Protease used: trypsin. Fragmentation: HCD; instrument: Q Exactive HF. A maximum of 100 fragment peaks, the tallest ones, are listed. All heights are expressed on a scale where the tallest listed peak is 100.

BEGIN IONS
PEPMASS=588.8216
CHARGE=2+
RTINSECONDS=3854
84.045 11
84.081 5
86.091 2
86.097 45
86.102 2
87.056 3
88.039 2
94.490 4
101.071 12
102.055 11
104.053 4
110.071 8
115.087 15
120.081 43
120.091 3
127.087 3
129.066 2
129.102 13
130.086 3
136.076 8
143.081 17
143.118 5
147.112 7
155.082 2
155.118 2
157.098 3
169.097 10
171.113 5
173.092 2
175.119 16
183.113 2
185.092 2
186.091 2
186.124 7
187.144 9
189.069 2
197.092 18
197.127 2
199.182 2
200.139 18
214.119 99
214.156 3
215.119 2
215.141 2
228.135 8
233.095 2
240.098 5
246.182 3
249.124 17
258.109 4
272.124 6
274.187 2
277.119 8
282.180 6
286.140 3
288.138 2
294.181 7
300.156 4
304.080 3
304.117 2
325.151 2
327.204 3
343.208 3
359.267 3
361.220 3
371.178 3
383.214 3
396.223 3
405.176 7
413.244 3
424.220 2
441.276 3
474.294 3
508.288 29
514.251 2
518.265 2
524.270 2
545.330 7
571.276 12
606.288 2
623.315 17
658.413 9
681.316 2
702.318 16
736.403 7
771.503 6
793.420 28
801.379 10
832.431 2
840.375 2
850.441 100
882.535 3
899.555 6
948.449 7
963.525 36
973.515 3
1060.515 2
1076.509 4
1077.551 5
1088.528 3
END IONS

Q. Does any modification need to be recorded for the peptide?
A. No modification to report.

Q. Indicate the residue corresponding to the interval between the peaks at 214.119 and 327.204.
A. The residue mass of leucine or isoleucine (L/I) is 113.084, which matches the gap of 113.085.

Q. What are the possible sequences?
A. VNIGGLDFSVR
Confidence: confident, 99%
Alternative assignments: none

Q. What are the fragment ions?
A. Imm-L/I = 86.097, Imm-N = 87.056, Imm-D = 88.039, Imm-F = 120.081, internal IG-CO = 143.118, internal IG = 171.113, y1 = 175.119, a2 = 186.124, b2-NH3 = 197.092, internal NI-CO = 200.139, b2 = 214.119, internal NI = 228.135, y2 = 274.187, internal GLD = 286.140, b3 = 327.204, y3-H2O = 343.208, y3 = 361.220, b5-NH3 = 424.220, y4 = 508.288, y5-NH3 = 606.288, y5 = 623.315, y6 = 736.403, y7 = 793.420, y8-H2O = 832.431, y8 = 850.441, y9 = 963.525
Looks chimeric with: FEQLIADLVK [z=2] - y1 = 147.112, y2 = 246.182, b2 = 277.119, y3 = 359.267, b3 = 405.176, y4 = 474.294, y5 = 545.330, y6 = 658.413, y8 = 899.555